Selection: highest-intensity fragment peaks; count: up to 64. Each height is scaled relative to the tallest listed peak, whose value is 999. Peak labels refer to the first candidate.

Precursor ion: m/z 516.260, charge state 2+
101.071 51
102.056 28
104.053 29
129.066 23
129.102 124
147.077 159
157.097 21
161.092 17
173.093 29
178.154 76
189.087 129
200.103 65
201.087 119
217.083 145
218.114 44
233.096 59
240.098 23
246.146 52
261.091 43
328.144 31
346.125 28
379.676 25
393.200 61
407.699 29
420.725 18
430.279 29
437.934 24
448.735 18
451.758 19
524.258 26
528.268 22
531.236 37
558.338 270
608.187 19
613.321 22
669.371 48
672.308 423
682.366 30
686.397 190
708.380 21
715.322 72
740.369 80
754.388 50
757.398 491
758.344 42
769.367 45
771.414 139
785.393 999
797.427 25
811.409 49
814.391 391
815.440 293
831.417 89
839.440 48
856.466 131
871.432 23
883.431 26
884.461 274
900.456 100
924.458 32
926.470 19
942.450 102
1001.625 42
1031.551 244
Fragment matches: 815.440 -> y(8), 558.338 -> y(6), 686.397 -> y(7), 217.083 -> b(2), 189.087 -> a(2), 101.071 -> imm(Q), 669.371 -> y(7)-NH3, 758.344 -> b(7), 924.458 -> b(9)-H2O, 430.279 -> y(4), 102.056 -> imm(E), 346.125 -> b(3), 797.427 -> y(8)-H2O, 379.676 -> b(7)++, 871.432 -> b(8), 926.470 -> y(9)-H2O, 161.092 -> y(2)
Match: SEEQGARLAA (near certain)
Modifications: none; Molecular formula: C41H70N14O17; Calculated mass: 1030.5043 Da; Intensity explained: 22%; Protein match: Semaphorin-4C (SEMA4C, Q9C0C4); Residues: 629-638
Likely also present: MENRPSVQA (2+), giving 218.114 -> y(2), 261.091 -> b(2), 531.236 -> b(4), 715.322 -> b(6), 771.414 -> y(7), 814.391 -> b(7), 900.456 -> y(8), 942.450 -> b(8)

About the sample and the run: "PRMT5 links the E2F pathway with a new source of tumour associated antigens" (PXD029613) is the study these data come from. Species sampled: Homo sapiens. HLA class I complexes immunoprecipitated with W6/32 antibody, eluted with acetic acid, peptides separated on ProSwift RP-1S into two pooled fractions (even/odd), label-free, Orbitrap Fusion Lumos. Conditions of this sample: strain: HCT116; material: colon cancer cells. Note that the peptides were measured with no protease digestion. The instrument used was Orbitrap Fusion Lumos.